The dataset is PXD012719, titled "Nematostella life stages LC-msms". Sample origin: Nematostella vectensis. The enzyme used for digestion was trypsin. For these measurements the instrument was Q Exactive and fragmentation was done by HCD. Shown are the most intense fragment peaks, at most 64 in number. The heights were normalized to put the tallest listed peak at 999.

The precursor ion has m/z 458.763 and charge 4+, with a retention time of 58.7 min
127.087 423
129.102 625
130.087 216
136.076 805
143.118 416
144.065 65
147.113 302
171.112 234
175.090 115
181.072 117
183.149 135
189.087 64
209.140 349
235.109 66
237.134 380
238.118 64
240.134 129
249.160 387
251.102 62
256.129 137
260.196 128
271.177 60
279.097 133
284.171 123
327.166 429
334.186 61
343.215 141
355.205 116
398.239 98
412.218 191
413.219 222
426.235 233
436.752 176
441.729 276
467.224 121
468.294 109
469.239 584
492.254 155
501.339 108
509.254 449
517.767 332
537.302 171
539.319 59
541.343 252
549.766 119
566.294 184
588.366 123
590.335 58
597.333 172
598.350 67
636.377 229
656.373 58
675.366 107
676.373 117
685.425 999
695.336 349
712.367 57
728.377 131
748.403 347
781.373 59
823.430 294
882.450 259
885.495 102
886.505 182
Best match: HVETVEKNPLPSAAVLK (0.99)
Mods: none | Calculated mass: 1831.0203 Da | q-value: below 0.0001 | Protein: Thypedin (NEMVEDRAFT_v1g238389, A7RHW3) | Residues: 251-267 | Taxon: Nematostella vectensis | Neutral mass: 1831.023 Da | Order not shown by the fragments: H1-V2, E3-T4, A13-V15
Peak identities: 147.113 (y1 +K), 260.196 (y2 +L), 501.339 (y5 +AAV), 588.366 (y6 +S), 685.425 (y7 +P), 343.215 (y7^2+), 237.134 (b2 +HV), 467.224 (b4 +ET), 566.294 (b5 +V), 695.336 (b6 +E), 823.430 (b7 +K), 412.218 (b7^2+), 469.239 (b8^2+ +N), 517.767 (b9^2+ +P), 129.102 (y1-H2O), 130.087 (y1-NH3), 509.254 (b9-NH3^2+), 728.377 (b14-H2O^2+), 209.140 (a2), 238.118 (PSA-H2O internal), 256.129 (PSA internal), 327.166 (PSAA internal), 426.235 (PSAAV internal), 537.302 (PLPSAA internal), 539.319 (PSAAVL internal)